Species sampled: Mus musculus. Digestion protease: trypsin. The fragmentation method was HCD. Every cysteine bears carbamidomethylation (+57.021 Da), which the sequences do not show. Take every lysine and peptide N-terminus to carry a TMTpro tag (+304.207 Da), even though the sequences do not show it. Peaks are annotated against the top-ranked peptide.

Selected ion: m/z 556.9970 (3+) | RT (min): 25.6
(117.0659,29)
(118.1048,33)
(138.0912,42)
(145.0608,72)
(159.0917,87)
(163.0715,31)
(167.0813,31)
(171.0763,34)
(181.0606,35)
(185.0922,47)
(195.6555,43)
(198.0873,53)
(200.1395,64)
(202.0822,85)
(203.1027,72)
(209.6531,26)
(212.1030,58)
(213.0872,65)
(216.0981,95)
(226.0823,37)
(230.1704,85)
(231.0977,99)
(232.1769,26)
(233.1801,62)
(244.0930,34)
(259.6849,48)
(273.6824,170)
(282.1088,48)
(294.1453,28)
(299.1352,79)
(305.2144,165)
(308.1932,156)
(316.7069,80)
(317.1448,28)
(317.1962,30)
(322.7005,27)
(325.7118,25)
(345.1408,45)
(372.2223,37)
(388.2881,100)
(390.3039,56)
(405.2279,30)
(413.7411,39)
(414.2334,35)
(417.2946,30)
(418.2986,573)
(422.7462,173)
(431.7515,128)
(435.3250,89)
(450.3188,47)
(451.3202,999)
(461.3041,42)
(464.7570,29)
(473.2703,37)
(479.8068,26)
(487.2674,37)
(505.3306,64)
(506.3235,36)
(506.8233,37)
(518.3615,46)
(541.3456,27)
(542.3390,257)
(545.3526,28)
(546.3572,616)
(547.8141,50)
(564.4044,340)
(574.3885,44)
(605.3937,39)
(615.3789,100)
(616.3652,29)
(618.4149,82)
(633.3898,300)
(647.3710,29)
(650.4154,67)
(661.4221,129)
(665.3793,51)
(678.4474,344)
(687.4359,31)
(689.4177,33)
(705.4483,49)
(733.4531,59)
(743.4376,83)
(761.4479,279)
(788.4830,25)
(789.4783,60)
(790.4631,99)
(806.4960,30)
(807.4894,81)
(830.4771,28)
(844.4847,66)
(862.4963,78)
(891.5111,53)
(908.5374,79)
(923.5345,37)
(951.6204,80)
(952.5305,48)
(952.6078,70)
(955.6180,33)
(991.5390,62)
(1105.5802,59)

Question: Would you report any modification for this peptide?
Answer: No modification to report.

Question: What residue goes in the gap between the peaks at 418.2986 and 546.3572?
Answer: Here the gap is 128.0586, a match for glutamine (Q) with its residue mass of 128.0586.

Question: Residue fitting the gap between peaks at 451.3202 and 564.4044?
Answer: With a residue mass of 113.0841, leucine or isoleucine (L/I) matches the gap of 113.0842.

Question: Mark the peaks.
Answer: 451.3202: y1 | 564.4044: y2 | 678.4474: y3 | 807.4894: y4 | 908.5374: y5 | 418.2986: b1 | 546.3572: b2 | 633.3898: b3 | 761.4479: b4 | 862.4963: b5 | 991.5390: b6 | 1105.5802: b7 | 661.4221: y3-NH3 | 789.4783: y4-H2O | 790.4631: y4-NH3 | 891.5111: y5-NH3 | 615.3789: b3-H2O | 616.3652: b3-NH3 | 743.4376: b4-H2O | 844.4847: b5-H2O | 390.3039: a1 | 518.3615: a2 | 605.3937: a3 | 733.4531: a4 | 198.0873: internal QS-H2O | 203.1027: internal TE-CO | 213.0872: internal TE-H2O | 216.0981: internal QS | 226.0823: internal EN-H2O | 231.0977: internal TE | 244.0930: internal EN | 299.1352: internal SQT-H2O | 317.1448: internal SQT | 345.1408: internal TEN | 305.2144: cleaved tag

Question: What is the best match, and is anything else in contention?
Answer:
* LQSQTENLK - almost certain

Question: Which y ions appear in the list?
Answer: y1, y2, y3, y4 and y5.

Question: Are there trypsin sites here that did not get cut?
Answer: Zero.

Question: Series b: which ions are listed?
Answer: b1, b2, b3, b4, b5, b6 and b7.

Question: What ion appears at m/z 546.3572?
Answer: The signal at m/z 546.3572 corresponds to b2, namely the first 2 residues (LQ), charge 1+.